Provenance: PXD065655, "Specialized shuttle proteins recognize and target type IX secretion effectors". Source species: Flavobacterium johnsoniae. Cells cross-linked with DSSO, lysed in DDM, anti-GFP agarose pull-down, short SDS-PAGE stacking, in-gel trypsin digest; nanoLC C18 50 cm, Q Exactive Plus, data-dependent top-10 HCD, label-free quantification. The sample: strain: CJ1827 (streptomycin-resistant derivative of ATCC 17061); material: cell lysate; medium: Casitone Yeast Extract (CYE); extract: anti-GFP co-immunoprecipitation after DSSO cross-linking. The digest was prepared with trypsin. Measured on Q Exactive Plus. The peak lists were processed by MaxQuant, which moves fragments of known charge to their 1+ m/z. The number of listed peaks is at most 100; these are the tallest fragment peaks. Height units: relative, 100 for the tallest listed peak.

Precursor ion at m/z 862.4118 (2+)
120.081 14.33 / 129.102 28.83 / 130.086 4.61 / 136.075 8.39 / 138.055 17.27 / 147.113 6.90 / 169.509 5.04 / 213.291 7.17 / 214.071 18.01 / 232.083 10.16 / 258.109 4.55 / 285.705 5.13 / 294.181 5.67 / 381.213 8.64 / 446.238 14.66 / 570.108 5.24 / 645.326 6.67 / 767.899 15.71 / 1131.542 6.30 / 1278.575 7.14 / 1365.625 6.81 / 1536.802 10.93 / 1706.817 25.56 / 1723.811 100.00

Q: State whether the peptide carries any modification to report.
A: No, none to report.

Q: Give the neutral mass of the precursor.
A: The m/z less the proton mass (1.00728), all multiplied by 2, is 1722.809 Da.

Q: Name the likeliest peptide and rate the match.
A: KTESFGDNSLTYSFK
How sure: near certain, 99%

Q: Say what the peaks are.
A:
ion	m/z
y(1)	147.113
y(2)	294.181
y(3)	381.213
y(5)	645.326
y(10)	1131.542
y(11)	1278.575
y(12)	1365.625
y(1)-H2O	129.102
y(1)-NH3	130.086
prec	1723.811
imm(F)	120.081
imm(Y)	136.075